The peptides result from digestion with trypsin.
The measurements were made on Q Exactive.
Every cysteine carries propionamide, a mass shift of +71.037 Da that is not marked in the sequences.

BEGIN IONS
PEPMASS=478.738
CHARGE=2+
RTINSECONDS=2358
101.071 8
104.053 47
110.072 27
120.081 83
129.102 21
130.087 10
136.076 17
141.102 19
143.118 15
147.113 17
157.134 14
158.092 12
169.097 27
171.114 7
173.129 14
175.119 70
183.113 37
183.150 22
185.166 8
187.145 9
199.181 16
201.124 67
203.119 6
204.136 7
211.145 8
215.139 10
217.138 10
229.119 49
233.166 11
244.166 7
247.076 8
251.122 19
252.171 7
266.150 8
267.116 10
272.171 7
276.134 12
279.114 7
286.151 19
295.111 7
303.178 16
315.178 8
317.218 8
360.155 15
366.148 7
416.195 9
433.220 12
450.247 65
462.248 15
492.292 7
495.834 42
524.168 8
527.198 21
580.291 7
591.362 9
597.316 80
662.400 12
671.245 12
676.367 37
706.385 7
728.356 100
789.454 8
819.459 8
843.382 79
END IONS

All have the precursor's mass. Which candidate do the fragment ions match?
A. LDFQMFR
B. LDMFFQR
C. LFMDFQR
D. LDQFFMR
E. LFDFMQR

Chosen: B (LDMFFQR). Matched fragment ions of the b and y series: 4 for A, 8 for B, 4 for C, 4 for D and 3 for E.

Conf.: near certain
Peaks accounted for: 101.071 imm Q; 104.053 imm M; 120.081 imm F; 158.092 y1-NH3; 175.119 y1; 201.124 a2; 229.119 b2; 247.076 internal DM; 276.134 internal FQ; 286.151 y2-NH3; 303.178 y2; 360.155 b3; 433.220 y3-NH3; 450.247 y3; 580.291 y4-NH3; 597.316 y4; 728.356 y5; 843.382 y6